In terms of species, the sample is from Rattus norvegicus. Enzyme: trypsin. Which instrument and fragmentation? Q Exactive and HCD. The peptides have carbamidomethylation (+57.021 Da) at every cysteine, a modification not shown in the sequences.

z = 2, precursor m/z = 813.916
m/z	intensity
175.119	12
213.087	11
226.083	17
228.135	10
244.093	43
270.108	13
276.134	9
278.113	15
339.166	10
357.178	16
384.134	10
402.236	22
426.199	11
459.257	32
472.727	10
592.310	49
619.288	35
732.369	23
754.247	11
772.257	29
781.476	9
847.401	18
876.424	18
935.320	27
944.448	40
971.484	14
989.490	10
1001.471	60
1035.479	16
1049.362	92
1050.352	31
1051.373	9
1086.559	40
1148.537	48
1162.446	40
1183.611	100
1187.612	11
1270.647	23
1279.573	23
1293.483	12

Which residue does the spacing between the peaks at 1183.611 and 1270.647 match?
It works out to 87.036, which fits serine (S) (residue mass 87.032).

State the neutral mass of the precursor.
First m/z − 1.00728, then × 2: 1625.817 Da.

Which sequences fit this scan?
ENLSPPLGECLLER
Probability: 0.99

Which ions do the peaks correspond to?
mz,ion
1183.611,y10
592.310,y10++
244.093,b2
1086.559,y9
1270.647,y11
876.424,y7
226.083,b2-H2O
357.178,b3
175.119,y1
426.199,b4-H2O
339.166,b3-H2O